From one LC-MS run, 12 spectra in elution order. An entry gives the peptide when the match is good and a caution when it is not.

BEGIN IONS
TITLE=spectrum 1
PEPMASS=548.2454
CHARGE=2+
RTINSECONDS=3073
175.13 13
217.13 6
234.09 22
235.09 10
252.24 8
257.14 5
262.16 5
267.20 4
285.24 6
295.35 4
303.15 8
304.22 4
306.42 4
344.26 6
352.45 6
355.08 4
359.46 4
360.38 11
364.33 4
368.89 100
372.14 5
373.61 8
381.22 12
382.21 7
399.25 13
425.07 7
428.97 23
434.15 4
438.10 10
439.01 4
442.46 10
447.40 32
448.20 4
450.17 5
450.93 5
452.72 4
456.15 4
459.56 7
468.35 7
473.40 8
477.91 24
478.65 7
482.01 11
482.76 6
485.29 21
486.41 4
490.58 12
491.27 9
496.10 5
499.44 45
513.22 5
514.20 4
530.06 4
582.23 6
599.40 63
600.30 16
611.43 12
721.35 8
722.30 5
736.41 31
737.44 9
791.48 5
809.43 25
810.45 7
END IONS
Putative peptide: NFHNLS[+79.9663]QR (firm, 98%)
Modified residues: phosphorylation on S6
Chemical formula: C43H67N16O16P
Precursor error: +9.5 ppm
Peak annotations:
m/z 175.13: y1
m/z 234.09: a2
m/z 262.16: b2
m/z 285.24: y2-H2O
m/z 303.15: y2
m/z 368.89: y6-H3PO4^2+
m/z 372.14: y3-H3PO4
m/z 381.22: b3-H2O
m/z 399.25: b3
m/z 442.46: y7-H3PO4^2+
m/z 485.29: y4-H3PO4
m/z 486.41: y4-H3PO4 isotope
m/z 491.27: y7^2+
m/z 496.10: b4-NH3
m/z 499.44: prec-H3PO4^2+
m/z 513.22: b4
m/z 599.40: y5-H3PO4
m/z 600.30: y5-H3PO4 isotope
m/z 736.41: y6-H3PO4
m/z 737.44: y6-H3PO4 isotope

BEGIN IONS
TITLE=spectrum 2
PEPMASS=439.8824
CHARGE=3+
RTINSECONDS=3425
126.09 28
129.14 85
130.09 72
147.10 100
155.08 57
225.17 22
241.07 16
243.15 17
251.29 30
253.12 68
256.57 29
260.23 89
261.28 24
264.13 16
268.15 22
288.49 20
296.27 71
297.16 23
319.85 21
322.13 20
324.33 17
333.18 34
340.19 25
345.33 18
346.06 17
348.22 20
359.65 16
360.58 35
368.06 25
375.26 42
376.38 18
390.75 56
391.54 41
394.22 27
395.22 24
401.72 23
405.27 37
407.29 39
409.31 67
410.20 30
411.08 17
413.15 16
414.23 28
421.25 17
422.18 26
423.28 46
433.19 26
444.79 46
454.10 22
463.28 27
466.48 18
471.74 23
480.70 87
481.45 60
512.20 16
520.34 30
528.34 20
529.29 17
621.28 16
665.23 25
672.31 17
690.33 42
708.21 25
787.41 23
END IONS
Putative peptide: SLLHSTS[+79.9663]HDIK (tentative, 50%) / S[+79.9663]LLHSTSHDIK (speculative, 30%) / SLLHST[+79.9663]SHDIK (speculative, 10%) / SLLHS[+79.9663]TSHDIK (speculative, 5%)
These differ only in where the modification sits.
Peak annotations, assuming the first:
m/z 129.14: y1-H2O
m/z 147.10: y1
m/z 243.15: y2-NH3
m/z 260.23: y2
m/z 296.27: b3-H2O
m/z 340.19: y5^2+
m/z 375.26: y3
m/z 390.75: y6^2+
m/z 407.29: prec-H3PO4^3+
m/z 433.19: b4-H2O
m/z 480.70: b9-H3PO4^2+
m/z 512.20: y4

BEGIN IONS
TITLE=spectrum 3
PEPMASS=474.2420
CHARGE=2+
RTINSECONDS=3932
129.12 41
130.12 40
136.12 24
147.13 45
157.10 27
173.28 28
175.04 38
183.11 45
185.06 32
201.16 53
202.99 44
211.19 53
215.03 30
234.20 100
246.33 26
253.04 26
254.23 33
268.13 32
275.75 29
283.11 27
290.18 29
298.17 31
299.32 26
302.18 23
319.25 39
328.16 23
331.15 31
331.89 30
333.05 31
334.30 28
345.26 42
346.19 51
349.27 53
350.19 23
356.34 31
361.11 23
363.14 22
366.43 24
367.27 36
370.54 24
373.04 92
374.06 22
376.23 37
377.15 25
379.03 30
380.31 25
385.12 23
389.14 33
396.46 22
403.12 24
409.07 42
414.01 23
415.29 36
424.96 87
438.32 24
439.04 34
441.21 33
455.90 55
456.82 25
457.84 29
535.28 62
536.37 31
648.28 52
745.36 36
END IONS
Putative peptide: DSPLSVDSK (fair, 80%)
Peak annotations:
m/z 129.12: y1-H2O
m/z 147.13: y1
m/z 175.04: a2
m/z 185.06: b2-H2O
m/z 202.99: b2
m/z 234.20: y2
m/z 268.13: y5^2+
m/z 349.27: y3
m/z 535.28: y5
m/z 648.28: y6
m/z 745.36: y7

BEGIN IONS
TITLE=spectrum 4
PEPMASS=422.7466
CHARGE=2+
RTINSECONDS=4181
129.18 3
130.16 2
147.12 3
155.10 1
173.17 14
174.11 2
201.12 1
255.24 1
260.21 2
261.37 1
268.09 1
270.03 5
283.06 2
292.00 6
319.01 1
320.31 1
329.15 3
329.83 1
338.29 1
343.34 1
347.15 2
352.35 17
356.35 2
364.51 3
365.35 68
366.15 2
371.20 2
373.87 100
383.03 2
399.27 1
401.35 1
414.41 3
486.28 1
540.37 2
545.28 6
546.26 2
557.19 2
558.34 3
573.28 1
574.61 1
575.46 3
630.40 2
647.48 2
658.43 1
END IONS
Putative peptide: no peptide assigned

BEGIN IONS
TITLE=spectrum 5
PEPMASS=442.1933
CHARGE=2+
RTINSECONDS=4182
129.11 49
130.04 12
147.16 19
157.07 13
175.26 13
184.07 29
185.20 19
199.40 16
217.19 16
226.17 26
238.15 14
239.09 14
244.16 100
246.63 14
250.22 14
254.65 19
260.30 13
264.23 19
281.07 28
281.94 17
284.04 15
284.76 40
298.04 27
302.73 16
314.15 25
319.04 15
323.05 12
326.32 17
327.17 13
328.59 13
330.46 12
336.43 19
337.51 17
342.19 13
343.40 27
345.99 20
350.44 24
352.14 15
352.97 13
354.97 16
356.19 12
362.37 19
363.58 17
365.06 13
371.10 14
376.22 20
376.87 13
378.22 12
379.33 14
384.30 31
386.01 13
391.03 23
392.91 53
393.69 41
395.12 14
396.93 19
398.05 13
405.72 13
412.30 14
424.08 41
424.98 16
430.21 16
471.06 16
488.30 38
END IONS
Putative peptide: S[+79.9663]NNPFPK (fair, 80%)
Peak annotations:
m/z 129.11: y1-H2O
m/z 147.16: y1
m/z 184.07: b2-H3PO4
m/z 244.16: y2
m/z 298.04: b3-H3PO4
m/z 392.91: prec-H3PO4^2+
m/z 395.12: b4-H3PO4
m/z 488.30: y4

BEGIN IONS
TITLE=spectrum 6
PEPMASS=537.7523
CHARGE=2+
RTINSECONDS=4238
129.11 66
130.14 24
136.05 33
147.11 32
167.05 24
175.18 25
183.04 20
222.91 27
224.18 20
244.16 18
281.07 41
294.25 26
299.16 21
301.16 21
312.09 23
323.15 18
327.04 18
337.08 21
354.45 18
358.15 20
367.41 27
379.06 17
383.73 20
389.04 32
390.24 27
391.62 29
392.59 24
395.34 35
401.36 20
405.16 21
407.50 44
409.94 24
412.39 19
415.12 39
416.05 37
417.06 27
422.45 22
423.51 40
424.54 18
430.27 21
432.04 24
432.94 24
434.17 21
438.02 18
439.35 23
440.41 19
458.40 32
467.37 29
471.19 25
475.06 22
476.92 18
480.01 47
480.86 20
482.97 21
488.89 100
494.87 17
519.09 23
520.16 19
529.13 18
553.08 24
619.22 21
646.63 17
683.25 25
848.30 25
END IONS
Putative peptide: KAS[+79.9663]ADDIFK (good, 90%)
Modified residues: phosphorylation on S3
Chemical formula: C44H72N11O18P
Precursor error: +9.9 ppm
Peak annotations:
m/z 129.11: y1-H2O
m/z 147.11: y1
m/z 294.25: y2
m/z 367.41: b3
m/z 407.50: y3
m/z 488.89: prec-H3PO4^2+
m/z 529.13: prec-H2O^2+

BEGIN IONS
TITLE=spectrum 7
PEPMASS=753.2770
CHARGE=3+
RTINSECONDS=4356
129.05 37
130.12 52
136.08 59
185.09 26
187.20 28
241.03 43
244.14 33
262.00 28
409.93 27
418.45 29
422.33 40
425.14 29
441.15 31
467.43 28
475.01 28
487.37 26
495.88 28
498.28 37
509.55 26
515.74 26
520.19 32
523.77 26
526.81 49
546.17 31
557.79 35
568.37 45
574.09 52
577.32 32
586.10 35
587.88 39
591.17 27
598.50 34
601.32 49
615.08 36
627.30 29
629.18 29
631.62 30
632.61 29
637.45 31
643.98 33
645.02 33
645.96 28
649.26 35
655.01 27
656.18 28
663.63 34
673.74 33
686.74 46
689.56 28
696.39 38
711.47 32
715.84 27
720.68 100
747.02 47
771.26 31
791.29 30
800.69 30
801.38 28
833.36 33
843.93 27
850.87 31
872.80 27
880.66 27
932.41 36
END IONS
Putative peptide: not identified

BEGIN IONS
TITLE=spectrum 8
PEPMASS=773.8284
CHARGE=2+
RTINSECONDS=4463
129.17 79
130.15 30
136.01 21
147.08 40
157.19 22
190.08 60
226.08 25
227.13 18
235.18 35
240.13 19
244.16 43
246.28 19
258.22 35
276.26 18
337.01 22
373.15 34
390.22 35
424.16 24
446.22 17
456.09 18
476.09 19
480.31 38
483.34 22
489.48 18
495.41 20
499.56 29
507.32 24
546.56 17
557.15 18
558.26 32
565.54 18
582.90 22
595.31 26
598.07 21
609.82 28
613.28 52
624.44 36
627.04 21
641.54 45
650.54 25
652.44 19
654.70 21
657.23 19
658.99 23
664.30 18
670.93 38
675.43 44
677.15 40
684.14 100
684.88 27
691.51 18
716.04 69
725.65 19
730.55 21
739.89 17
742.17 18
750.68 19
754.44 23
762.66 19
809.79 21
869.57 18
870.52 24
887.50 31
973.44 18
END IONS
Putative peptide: [+42.0106]-M[+15.9949]EDKDITS[+79.9663]VNEK (fair, 80%) / [+42.0106]-M[+15.9949]EDKDIT[+79.9663]SVNEK (speculative, 20%)
These differ only in where the modification sits.
Peak annotations, assuming the first:
m/z 129.17: y1-H2O
m/z 147.08: y1
m/z 190.08: b1
m/z 276.26: y2
m/z 390.22: y3
m/z 489.48: y4
m/z 558.26: y5-H3PO4
m/z 677.15: b5
m/z 870.52: y7
m/z 887.50: y8-H3PO4

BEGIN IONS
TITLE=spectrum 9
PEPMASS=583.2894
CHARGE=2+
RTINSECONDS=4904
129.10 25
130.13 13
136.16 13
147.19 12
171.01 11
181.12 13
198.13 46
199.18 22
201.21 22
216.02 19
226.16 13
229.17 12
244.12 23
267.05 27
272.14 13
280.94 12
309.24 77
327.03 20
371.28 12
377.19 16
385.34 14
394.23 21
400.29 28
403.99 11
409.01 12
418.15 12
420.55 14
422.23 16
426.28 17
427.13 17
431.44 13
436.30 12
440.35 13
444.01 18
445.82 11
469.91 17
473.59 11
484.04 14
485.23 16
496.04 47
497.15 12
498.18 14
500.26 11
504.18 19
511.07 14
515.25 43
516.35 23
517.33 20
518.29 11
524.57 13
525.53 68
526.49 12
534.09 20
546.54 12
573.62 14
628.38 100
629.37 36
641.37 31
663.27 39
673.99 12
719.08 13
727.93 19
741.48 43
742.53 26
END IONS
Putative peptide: [+42.0106]-SS[+79.9663]QIIDRPK (fair, 70%) / [+42.0106]-S[+79.9663]SQIIDRPK (speculative, 30%)
These differ only in where the modification sits.
Peak annotations, assuming the first:
m/z 129.10: y1-H2O
m/z 147.19: y1
m/z 226.16: y2-H2O
m/z 244.12: y2
m/z 371.28: y6^2+
m/z 400.29: y3
m/z 515.25: y4
m/z 628.38: y5
m/z 629.37: y5 isotope
m/z 741.48: y6
m/z 742.53: y6 isotope

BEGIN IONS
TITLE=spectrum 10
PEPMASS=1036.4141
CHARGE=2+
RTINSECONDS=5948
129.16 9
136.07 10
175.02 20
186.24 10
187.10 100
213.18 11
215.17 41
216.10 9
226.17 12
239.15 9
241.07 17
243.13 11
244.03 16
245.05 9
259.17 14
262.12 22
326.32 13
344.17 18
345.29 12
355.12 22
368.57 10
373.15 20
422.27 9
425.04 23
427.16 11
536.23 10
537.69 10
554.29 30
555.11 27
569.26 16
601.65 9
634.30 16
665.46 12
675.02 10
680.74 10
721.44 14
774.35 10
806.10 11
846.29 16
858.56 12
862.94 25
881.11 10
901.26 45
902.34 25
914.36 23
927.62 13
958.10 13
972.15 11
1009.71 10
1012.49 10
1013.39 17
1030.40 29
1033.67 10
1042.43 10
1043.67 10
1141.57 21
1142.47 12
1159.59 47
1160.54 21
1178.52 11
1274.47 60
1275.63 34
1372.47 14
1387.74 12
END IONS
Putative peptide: TIEENIDEEYS[+79.9663]DEYSR (good, 95%)
Modified residues: phosphorylation on S11
Chemical formula: C83H123N20O40P
Precursor error: +9.3 ppm
Peak annotations:
m/z 136.07: imm Y
m/z 175.02: y1
m/z 187.10: a2
m/z 215.17: b2
m/z 262.12: y2
m/z 344.17: b3
m/z 536.23: y4-H2O
m/z 554.29: y4
m/z 569.26: b5-H2O
m/z 901.26: y7-H3PO4
m/z 902.34: y7-H3PO4 isotope
m/z 1030.40: y8-H3PO4
m/z 1159.59: y9-H3PO4
m/z 1160.54: y9-H3PO4 isotope
m/z 1274.47: y10-H3PO4
m/z 1275.63: y10-H3PO4 isotope
m/z 1372.47: y10

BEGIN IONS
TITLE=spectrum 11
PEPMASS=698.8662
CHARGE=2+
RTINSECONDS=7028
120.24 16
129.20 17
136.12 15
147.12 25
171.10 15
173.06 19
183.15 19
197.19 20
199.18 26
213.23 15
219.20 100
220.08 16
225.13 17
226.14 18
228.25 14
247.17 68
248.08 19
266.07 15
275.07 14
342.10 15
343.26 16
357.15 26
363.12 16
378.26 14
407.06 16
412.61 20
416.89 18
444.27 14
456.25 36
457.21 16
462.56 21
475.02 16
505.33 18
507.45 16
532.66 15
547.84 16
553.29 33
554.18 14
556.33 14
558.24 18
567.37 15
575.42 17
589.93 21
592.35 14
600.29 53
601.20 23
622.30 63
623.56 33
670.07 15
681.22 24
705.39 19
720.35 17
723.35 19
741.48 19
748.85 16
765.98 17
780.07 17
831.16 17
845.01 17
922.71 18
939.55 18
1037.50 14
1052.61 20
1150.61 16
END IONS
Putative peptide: FVISETPS[+79.9663]PVLK (good, 95%)
Modified residues: phosphorylation on S8
Chemical formula: C62H102N13O21P
Precursor error: +9.1 ppm
Peak annotations:
m/z 129.20: y1-H2O
m/z 147.12: y1
m/z 219.20: a2
m/z 247.17: b2
m/z 456.25: y4
m/z 558.24: b5-H2O
m/z 622.30: y6-H3PO4
m/z 623.56: y5
m/z 720.35: y6
m/z 723.35: y7-H3PO4
m/z 939.55: y9-H3PO4
m/z 1037.50: y9
m/z 1052.61: y10-H3PO4
m/z 1150.61: y10

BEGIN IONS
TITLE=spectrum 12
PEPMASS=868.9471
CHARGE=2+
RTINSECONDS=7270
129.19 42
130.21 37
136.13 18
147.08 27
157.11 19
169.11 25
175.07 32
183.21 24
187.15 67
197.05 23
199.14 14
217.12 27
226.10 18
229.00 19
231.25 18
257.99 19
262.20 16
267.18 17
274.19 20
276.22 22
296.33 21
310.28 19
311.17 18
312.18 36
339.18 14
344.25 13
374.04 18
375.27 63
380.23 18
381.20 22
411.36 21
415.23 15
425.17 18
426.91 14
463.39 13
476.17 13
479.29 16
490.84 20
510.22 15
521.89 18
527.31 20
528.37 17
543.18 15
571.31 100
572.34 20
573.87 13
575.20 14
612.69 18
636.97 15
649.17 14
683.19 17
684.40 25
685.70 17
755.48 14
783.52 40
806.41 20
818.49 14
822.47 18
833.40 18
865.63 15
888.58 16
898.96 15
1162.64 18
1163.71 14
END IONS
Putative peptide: IS[+79.9663]EESSQLVLPVVEK (speculative, 35%) / ISEES[+79.9663]SQLVLPVVEK (speculative, 30%) / ISEESS[+79.9663]QLVLPVVEK (speculative, 25%)
These differ only in where the modification sits.
Peak annotations, assuming the first:
m/z 129.19: y1-H2O
m/z 147.08: y1
m/z 183.21: b2-H3PO4
m/z 276.22: y2
m/z 312.18: b3-H3PO4
m/z 375.27: y3
m/z 571.31: y5
m/z 572.34: y5 isotope
m/z 684.40: y6
m/z 783.52: y7

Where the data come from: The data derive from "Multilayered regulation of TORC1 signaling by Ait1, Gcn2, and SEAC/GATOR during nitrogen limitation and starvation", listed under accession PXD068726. The sample was prepared from Saccharomyces cerevisiae. Proteins reduced/alkylated (TCEP, iodoacetamide), digested with LysC then trypsin, C18 desalted, phosphopeptides enriched with Ti(IV)-IMAC (flow-through kept for total protein); label-free LC-MS/MS on Orbitrap Fusion Lumos. enzyme=trypsin. Acquisition instrument: Orbitrap Fusion Lumos. Low-resolution MS/MS; allow 0.5 m/z on fragment masses.